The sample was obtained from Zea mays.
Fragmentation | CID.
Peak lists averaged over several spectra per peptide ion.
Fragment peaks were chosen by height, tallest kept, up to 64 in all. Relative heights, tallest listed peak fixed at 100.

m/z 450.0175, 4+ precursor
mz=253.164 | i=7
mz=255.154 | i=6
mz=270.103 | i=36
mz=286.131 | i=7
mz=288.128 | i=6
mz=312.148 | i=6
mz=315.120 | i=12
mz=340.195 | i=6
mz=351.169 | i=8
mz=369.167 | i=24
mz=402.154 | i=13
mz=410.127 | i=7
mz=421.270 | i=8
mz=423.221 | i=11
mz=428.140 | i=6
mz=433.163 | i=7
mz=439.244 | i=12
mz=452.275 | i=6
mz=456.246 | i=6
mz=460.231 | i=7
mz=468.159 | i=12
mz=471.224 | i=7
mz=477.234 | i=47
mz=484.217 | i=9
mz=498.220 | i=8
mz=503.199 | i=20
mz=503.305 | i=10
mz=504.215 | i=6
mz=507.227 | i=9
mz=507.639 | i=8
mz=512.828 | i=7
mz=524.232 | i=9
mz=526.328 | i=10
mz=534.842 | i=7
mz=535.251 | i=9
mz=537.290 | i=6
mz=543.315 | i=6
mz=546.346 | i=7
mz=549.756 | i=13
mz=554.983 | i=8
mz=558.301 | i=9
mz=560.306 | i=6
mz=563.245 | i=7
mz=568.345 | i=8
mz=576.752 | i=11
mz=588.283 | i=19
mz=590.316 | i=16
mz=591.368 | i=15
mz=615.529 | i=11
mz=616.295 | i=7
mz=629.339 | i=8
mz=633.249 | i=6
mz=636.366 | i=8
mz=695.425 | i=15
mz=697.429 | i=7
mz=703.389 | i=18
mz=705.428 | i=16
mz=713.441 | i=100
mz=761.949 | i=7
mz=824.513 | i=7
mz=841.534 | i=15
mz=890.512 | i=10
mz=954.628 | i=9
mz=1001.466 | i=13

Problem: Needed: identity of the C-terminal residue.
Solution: Lysine [K].

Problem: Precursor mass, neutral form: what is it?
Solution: 1796.041 Da. Working: subtract the proton mass 1.00728 from the m/z, then multiply by 4.

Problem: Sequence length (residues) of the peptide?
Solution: It contains 16 residues.

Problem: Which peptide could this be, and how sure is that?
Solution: TSAQDIINLKPLIDKK, probability 99%

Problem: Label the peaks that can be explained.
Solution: {"315.120": "internal AQD", "402.154": "internal SAQD", "421.270": "y7^2", "439.244": "internal PLID", "503.199": "b5", "503.305": "y4", "526.328": "y9-NH3^2", "534.842": "y9^2", "588.283": "a6", "591.368": "y10^2", "616.295": "b6", "695.425": "y6-H2O", "705.428": "y12^2", "713.441": "y6", "824.513": "y7-NH3", "841.534": "y7", "954.628": "y8"}

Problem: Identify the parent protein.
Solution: Oxygen-evolving enhancer protein 3-1, chloroplastic (PSBQ1, Q41048), residues 122 to 137 (other genes whose proteins hold it: 1).

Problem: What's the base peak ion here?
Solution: The signal at m/z 713.441 corresponds to y6, namely the last 6 residues (PLIDKK), charge 1+.

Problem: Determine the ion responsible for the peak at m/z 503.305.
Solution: Identity of m/z 503.305: y4 - the last 4 residues (IDKK), charge 1+.

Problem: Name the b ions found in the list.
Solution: b5 and b6.